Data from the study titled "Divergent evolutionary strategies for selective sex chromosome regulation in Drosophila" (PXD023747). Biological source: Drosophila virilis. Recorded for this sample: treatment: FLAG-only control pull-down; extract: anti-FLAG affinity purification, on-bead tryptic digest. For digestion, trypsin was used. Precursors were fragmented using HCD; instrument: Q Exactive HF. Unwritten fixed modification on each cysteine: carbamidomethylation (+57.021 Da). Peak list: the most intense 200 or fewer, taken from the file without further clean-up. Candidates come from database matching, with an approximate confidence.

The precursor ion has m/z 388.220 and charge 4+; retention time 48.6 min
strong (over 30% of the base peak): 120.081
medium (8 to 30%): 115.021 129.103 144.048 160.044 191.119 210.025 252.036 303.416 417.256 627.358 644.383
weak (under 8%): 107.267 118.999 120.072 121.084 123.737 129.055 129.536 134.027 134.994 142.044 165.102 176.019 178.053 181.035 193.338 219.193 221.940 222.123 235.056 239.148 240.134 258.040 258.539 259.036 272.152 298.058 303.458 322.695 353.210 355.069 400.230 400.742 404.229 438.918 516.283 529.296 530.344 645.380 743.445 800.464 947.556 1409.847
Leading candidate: AFQKQFGVNLNRK (0.99)
Chemical formula: C70H112N22O18 | Bond coverage: 6 of 12 | Residues the ladder does not order: A1-Q5, N11-K13
Fragment assignments:
| m/z | ion |
|---|---|
| 120.081 | F immonium |
| 121.084 | F immonium isotope |
| 129.103 | y1-H2O |
| 191.119 | a2 |
| 322.695 | y5^2+ |
| 400.230 | y3-NH3 |
| 400.742 | y7^2+ |
| 404.229 | int. FQK |
| 417.256 | y3 |
| 530.344 | y4 |
| 627.358 | y5-NH3 |
| 644.383 | y5 |
| 743.445 | y6 |
| 800.464 | y7 |
| 947.556 | y8 |